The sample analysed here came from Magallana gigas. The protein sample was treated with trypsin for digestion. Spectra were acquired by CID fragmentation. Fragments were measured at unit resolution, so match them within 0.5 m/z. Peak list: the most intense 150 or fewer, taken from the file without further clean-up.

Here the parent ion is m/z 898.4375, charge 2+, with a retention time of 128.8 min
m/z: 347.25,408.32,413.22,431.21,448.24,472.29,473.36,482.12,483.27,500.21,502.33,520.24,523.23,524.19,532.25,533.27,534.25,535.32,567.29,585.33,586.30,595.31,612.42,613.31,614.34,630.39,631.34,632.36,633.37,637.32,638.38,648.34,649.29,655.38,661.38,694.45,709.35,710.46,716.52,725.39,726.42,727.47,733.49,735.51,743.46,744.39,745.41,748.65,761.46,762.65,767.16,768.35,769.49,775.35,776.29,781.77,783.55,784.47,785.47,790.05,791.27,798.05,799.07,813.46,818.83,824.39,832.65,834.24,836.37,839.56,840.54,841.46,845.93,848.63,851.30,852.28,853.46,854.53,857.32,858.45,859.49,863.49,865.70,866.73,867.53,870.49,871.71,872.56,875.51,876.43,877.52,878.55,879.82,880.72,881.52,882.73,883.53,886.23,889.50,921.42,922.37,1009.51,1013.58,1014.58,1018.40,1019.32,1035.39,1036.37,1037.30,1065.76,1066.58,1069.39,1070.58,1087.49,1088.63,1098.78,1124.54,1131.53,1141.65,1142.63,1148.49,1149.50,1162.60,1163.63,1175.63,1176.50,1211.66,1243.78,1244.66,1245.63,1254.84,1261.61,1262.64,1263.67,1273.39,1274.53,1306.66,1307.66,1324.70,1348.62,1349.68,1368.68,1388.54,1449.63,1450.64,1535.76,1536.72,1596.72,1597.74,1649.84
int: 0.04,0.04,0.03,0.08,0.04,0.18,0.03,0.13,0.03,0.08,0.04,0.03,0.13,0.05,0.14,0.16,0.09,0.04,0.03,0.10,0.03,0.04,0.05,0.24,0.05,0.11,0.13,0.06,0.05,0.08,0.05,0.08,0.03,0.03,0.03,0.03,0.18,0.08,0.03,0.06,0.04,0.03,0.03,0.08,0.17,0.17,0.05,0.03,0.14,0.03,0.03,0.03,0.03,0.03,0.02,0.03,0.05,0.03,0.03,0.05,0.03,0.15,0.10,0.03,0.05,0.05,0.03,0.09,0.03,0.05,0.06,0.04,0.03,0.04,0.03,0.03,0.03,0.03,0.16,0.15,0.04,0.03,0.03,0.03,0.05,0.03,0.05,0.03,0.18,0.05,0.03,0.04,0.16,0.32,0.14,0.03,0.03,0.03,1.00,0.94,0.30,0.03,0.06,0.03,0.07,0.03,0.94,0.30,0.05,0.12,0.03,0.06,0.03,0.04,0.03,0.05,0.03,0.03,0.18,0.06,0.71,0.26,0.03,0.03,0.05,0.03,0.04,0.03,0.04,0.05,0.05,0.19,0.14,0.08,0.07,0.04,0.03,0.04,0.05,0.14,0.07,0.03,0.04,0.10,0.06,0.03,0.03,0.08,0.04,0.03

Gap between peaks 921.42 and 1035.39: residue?
That is a gap of 113.97, so it matches asparagine (N) (residue mass 114.04).

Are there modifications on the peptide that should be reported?
No, none to report.

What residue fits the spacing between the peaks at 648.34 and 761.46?
The match is leucine or isoleucine (L/I): gap 113.12, residue mass 113.08.

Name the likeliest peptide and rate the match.
* QAFTSIINPDWDFNK - 99%

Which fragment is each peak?
  347.25 b3
  408.32 y3
  431.21 b4-NH3
  448.24 b4
  523.23 y4
  524.19 y4 M+1
  630.39 b6-H2O
  631.34 b6-NH3
  632.36 b6-NH3 M+1
  648.34 b6
  649.29 b6 M+1
  709.35 y5
  710.46 y5 M+1
  743.46 b7-H2O
  744.39 b7-NH3
  745.41 b7-NH3 M+1
  761.46 b7
  762.65 b7 M+1
  824.39 y6
  875.51 b8
  876.43 b8 M+1
  889.50 precursor-H2O++
  921.42 y7
  922.37 y7 M+1
  1018.40 y8-NH3
  1019.32 y8-NH3 M+1
  1035.39 y8
  1036.37 y8 M+1
  1087.49 b10
  1131.53 y9-NH3
  1148.49 y9
  1149.50 y9 M+1
  1261.61 y10
  1262.64 y10 M+1
  1348.62 y11
  1349.68 y11 M+1
  1449.63 y12
  1450.64 y12 M+1
  1535.76 b13
  1536.72 b13 M+1
  1596.72 y13
  1597.74 y13 M+1

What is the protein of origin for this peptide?
Vesicle-fusing ATPase (CGI_10008099, K1P7K8), residues 205 to 219 (shared; other genes: 2).